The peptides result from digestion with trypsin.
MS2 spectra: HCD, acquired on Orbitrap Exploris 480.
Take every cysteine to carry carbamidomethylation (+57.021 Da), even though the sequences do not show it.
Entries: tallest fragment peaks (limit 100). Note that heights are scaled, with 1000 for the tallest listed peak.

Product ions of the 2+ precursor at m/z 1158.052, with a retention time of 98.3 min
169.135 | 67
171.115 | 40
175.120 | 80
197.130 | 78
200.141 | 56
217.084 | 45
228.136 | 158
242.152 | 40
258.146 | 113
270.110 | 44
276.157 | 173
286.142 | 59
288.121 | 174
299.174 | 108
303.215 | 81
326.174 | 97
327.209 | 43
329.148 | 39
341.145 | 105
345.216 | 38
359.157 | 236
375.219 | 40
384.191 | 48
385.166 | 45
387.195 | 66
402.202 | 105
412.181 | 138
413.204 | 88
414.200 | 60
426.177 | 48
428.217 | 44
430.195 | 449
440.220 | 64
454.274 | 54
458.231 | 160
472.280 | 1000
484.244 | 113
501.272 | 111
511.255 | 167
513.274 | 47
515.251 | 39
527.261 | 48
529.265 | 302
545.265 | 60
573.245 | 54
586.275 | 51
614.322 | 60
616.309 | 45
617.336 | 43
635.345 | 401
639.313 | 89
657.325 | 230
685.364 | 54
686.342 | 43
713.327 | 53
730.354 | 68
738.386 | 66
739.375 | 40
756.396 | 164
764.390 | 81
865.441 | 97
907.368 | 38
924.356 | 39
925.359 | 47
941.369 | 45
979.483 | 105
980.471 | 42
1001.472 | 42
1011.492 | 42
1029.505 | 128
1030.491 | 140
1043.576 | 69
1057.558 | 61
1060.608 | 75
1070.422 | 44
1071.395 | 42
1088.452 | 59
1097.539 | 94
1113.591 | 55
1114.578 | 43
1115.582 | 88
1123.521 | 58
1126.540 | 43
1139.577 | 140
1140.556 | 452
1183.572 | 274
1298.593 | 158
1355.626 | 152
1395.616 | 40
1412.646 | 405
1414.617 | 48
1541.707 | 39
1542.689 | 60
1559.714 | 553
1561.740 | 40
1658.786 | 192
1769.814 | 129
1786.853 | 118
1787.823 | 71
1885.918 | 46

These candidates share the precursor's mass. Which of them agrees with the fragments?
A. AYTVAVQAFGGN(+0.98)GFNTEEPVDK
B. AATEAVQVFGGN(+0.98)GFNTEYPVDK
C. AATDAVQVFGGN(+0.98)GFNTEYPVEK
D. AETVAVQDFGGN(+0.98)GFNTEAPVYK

C (AATDAVQVFGGN(+0.98)GFNTEYPVEK). Matched ions (b and y): 0 for A, 0 for B, 21 for C and 0 for D.

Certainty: confident, 99%
Fragment matches:
- int. PV-CO, 169.14
- int. AV, 171.12
- int. PV, 197.13
- int. VQ-CO, 200.14
- int. TD, 217.08
- int. VQ, 228.14
- y2-H2O, 258.15
- int. ATD-H2O, 270.11
- y2, 276.16
- int. DAV, 286.14
- int. ATD, 288.12
- int. AVQ, 299.17
- int. PVE, 326.17
- b4-H2O, 341.15
- b4, 359.16
- y3, 375.22
- a5, 402.20
- b5-H2O, 412.18
- int. DAVQ, 414.20
- b5, 430.20
- y4-H2O, 454.27
- y4, 472.28
- a6, 501.27
- b6-H2O, 511.26
- b6, 529.27
- y5-H2O, 617.34
- y5, 635.35
- b7-H2O, 639.31
- b7, 657.33
- b8-H2O, 738.39
- b8-NH3, 739.38
- b8, 756.40
- y6, 764.39
- y7, 865.44
- y8, 979.48
- y9, 1126.54
- y10, 1183.57
- y11, 1298.59
- y12, 1355.63
- y13-NH3, 1395.62
- y13, 1412.65
- y14-H2O, 1541.71
- y14-NH3, 1542.69
- y14, 1559.71
- y15, 1658.79
- y16-NH3, 1769.81
- y16, 1786.85
- y17, 1885.92